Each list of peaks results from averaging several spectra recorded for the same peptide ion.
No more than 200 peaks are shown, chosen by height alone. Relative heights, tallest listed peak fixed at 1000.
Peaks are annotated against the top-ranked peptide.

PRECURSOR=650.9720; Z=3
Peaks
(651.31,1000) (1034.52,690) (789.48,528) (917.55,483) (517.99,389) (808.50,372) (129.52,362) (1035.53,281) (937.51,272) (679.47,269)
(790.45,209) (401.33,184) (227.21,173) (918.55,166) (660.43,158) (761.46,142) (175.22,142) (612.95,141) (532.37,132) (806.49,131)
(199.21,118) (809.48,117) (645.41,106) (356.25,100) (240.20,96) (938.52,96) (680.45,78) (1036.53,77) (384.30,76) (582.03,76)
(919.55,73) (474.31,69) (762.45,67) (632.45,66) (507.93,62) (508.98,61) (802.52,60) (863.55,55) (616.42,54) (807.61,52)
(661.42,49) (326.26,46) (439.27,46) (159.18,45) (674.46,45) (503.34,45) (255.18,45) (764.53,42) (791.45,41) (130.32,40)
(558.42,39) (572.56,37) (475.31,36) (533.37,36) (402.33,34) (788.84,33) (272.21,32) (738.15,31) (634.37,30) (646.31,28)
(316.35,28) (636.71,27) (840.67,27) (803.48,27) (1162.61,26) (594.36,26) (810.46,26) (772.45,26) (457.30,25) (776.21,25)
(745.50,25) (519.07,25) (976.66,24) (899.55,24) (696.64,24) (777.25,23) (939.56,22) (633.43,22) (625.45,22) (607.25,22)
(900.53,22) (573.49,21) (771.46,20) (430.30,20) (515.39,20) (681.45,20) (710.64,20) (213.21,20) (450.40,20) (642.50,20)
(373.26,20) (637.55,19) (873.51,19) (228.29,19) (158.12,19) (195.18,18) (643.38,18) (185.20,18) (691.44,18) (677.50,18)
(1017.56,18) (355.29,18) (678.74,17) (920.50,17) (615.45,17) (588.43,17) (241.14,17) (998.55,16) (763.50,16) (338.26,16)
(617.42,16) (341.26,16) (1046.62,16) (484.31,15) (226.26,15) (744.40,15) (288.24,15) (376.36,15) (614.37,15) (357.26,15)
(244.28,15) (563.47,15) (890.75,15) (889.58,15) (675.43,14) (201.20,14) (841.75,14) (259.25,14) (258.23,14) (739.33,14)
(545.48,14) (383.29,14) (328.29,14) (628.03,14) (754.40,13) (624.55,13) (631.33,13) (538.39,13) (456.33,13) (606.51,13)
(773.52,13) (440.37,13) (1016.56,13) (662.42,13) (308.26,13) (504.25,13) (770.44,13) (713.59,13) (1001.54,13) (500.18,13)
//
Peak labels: 175.22: y1, 401.33: y3, 532.37: y4, 679.47: y5, 808.50: y6, 937.51: y7, 1034.52: y8, 517.99: y8++, 1162.61: y9, 582.03: y9++, 612.95: y14+++, 272.21: b2, 373.26: b3, 474.31: b4, 660.43: b5, 789.48: b6, 917.55: b7, 507.93: b8++, 384.30: y3-NH3, 255.18: b2-NH3, 355.29: b3-H2O, 356.25: b3-NH3, 457.30: b4-NH3, 771.46: b6-H2O, 772.45: b6-NH3, 244.28: a2, 632.45: a5, 761.46: a6, 645.41: precursor-H2O+++, 159.18: W immonium, 357.26: b3-NH3 13C, 402.33: y3 13C, 533.37: y4 13C, 680.45: y5 13C, 773.52: b6-NH3 13C, 809.48: y6 13C, 938.52: y7 13C, 1035.53: y8 13C
Candidate sequences:
  DRTTWEKPEEFMPER (prob. 0.99)
Chemical formula: C85H127N23O28S; Backbone bonds with an ion: 13 of 14; Taxon: Zea mays; Order taken from the database: P13-E14

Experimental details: Sample source (organism): Zea mays. The peptide ions were fragmented by HCD. Low-resolution MS/MS; allow 0.5 m/z on fragment masses.